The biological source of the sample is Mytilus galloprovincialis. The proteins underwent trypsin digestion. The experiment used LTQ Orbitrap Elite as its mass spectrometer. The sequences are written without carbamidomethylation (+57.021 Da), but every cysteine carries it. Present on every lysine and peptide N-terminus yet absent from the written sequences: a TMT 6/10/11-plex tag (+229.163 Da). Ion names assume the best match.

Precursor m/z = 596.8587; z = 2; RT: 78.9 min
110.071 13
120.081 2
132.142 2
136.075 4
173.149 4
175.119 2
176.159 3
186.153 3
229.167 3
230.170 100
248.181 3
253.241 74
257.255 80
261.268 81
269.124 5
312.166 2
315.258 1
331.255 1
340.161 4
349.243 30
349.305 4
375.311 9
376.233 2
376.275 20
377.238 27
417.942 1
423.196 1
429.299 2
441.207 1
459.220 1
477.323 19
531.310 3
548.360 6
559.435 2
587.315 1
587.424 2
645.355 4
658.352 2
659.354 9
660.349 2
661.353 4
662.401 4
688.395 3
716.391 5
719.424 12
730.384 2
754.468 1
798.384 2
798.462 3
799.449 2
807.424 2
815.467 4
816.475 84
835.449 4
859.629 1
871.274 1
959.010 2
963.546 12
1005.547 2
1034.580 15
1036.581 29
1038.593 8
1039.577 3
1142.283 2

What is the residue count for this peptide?
The peptide has 7 residues.

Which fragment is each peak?
376.275 = y1, 477.323 = y2, 548.360 = y3, 662.401 = y4, 719.424 = y5, 816.475 = y6, 377.238 = b1, 531.310 = b3, 645.355 = b4, 716.391 = b5, 798.462 = y6-H2O, 799.449 = y6-NH3, 349.243 = a1, 688.395 = a5, 269.124 = internal-PGN, 340.161 = internal-PGNA, 441.207 = internal-PGNAT, 120.081 = immonium F, 230.170 = cleaved tag

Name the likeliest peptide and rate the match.
FPGNATK (99%)

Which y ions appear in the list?
y1, y2, y3, y4, y5 and y6.

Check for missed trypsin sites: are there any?
The peptide contains none.

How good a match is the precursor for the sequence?
A theoretical m/z of 596.8582 puts the error at +0.9 ppm.

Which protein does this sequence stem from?
Neuronal calcium sensor 1 (MGAL_10B061977, A0A8B6H2I3), residues 54 to 60.